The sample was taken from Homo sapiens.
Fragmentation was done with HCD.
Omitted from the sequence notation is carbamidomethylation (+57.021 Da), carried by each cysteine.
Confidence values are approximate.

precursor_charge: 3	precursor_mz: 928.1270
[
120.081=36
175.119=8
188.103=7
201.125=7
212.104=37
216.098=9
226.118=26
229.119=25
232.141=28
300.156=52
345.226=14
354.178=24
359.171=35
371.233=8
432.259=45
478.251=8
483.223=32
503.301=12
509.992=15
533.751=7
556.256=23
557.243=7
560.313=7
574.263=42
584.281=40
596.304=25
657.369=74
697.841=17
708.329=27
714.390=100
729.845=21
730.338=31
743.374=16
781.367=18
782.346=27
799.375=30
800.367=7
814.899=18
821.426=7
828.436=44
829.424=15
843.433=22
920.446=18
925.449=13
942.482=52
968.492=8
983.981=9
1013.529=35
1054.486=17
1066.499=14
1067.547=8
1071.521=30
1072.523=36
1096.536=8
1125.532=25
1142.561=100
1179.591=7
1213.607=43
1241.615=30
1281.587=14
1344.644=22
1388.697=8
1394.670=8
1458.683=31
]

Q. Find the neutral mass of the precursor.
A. It is 2781.359 Da, since (m/z − 1.00728) × 3 gives that value.

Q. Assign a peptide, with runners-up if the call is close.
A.
1. NTPNFPQPQQELFVAENNGPGASLGR: 0.99

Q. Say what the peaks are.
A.
714.390 y(8)
1142.561 y(12)
657.369 y(7)
942.482 y(10)
300.156 internal VAE
432.259 y(4)
828.436 y(9)
574.263 b(5)
584.281 internal PNFPQ
212.104 internal PN
1072.523 y(11) 13C
120.081 Imm-F
359.171 internal PNF
483.223 internal PQQE
1241.615 y(13)
799.375 b(7)
1071.521 y(11)
232.141 y(2)
708.329 internal PQPQQE
782.346 b(7)-NH3
226.118 internal PQ
1125.532 y(12)-NH3
596.304 internal PQQEL
354.178 internal QPQ
556.256 b(5)-H2O
781.367 b(7)-H2O
1054.486 y(11)-NH3
743.374 internal PQQELF
345.226 y(3)
1281.587 b(11)
925.449 y(10)-NH3
503.301 y(5)
983.981 y(19)-NH3^2+
216.098 b(2)
1388.697 y(14)
175.119 y(1)
1394.670 b(12)
1096.536 y(21)-NH3^2+
560.313 y(6)
188.103 a(2)
201.125 internal SL

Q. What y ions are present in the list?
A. y1, y2, y3, y4, y5, y6, y7, y8, y9, y10, y11, y12, y13 and y14.

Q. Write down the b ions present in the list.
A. b2, b5, b7, b11 and b12.